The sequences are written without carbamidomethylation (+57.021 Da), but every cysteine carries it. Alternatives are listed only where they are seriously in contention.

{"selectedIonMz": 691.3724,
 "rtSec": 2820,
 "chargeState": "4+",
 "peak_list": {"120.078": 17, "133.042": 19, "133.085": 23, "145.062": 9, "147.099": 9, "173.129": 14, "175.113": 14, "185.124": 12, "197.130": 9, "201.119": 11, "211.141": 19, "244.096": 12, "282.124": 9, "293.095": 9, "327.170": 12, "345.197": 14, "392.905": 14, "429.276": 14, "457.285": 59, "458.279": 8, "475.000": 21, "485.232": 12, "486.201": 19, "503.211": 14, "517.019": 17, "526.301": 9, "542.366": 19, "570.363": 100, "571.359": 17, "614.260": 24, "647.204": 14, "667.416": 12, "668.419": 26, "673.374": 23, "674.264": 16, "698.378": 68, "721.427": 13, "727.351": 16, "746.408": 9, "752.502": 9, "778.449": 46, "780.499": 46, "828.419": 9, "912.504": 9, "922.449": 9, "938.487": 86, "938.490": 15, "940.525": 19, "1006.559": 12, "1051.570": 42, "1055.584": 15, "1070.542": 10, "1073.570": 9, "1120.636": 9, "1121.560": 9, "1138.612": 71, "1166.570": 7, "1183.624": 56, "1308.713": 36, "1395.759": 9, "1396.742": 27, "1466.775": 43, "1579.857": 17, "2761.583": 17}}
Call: LPVFLPLCDQLASGISLCGGTIKFR 0.98
Molecular formula: C125H204N32O34S2
Monoisotopic mass: 2761.4659 Da
Intensity explained: 63%
Backbone bonds with an ion: 15 of 24
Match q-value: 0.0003
Protein: Dimeric phloem specific lectin PP2 (E5676_scaffold302G00020, A0A5D3CK31)
Position in protein: 36-60
Species: Cucumis melo
Observed mass: 2761.460 Da
Order taken from the database: L1-P2, V3-F4, D9-Q10, G14-I15, G20-R25
What each peak is: y(6) (721.43); y(7) (778.45); y(8) (938.49); y(9) (1051.57); y(10) (1138.61); y(12) (1308.71); y(13) (1395.76); y(13)(2+) (698.38); y(14) (1466.78); y(15) (1579.86); b(2) (211.14); b(4) (457.29); b(5) (570.36); b(6) (667.42); b(7) (780.50); b(8) (940.53); b(10) (1183.62); y(10)-NH3 (1121.56); b(10)-NH3 (1166.57); a(5) (542.37); a(7) (752.50); internal SG (145.06); internal PLCD (486.20); internal PLCDQ (614.26); immonium F (120.08); immonium C(cam) (133.04)

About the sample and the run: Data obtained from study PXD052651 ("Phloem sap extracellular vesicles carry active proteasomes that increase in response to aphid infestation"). The sample originates from Cucumis melo var. momordica. The study characterises the proteome of extracellular vesicles isolated from melon phloem sap and asks how it changes in response to aphid infestation. Vesicle samples from aphid-infested and non-infested plants were analysed; each run holds two pooled samples, with two runs per condition. The sample: material: phloem sap extracellular vesicles. Proteins were digested with trypsin. The spectra were recorded on TripleTOF 5600.